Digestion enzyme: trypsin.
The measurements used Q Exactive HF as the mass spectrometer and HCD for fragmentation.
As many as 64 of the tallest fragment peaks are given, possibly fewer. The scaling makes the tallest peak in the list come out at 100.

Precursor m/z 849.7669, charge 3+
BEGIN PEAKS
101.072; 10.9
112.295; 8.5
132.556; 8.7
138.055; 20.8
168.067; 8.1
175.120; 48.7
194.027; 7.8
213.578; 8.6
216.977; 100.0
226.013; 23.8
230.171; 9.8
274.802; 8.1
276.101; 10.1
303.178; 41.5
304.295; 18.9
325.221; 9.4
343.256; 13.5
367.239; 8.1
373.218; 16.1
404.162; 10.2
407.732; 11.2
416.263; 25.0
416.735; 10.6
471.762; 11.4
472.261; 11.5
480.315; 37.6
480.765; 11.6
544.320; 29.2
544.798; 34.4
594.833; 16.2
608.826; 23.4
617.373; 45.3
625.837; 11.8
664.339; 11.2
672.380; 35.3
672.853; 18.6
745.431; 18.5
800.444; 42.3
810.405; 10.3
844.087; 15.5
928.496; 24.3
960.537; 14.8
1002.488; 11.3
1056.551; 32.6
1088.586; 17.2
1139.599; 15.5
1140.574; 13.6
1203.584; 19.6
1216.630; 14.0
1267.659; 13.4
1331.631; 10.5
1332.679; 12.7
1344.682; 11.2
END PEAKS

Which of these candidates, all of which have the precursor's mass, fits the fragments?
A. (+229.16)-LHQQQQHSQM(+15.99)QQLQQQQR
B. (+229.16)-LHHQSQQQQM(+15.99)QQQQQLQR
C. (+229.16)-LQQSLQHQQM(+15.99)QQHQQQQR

Answer: B

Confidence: very high, 99%
Fragment assignments: 101.072 [imm(Q)], 175.120 [y_1], 230.171 [cleaved tag], 276.101 [internal QM(+15.99)], 303.178 [y_2], 343.256 [b_1], 373.218 [b_4^2], 404.162 [internal QQM(+15.99)], 407.732 [b_5-H2O^2], 416.263 [y_3], 416.735 [b_5^2], 471.762 [b_6-H2O^2], 472.261 [b_6-H2O^2+i], 480.315 [b_2], 480.765 [b_6^2], 544.320 [y_4], 544.798 [b_7^2], 608.826 [b_8^2], 617.373 [b_3], 664.339 [b_9-NH3^2], 672.380 [y_5], 672.853 [b_9^2], 745.431 [b_4], 800.444 [y_6], 810.405 [b_11^2], 844.087 [parent-NH3^3], 928.496 [y_7], 960.537 [b_6], 1002.488 [b_14^2], 1056.551 [y_8], 1088.586 [b_7], 1139.599 [y_9-CH4SO], 1203.584 [y_9], 1216.630 [b_8], 1267.659 [y_10-CH4SO], 1331.631 [y_10], 1344.682 [b_9]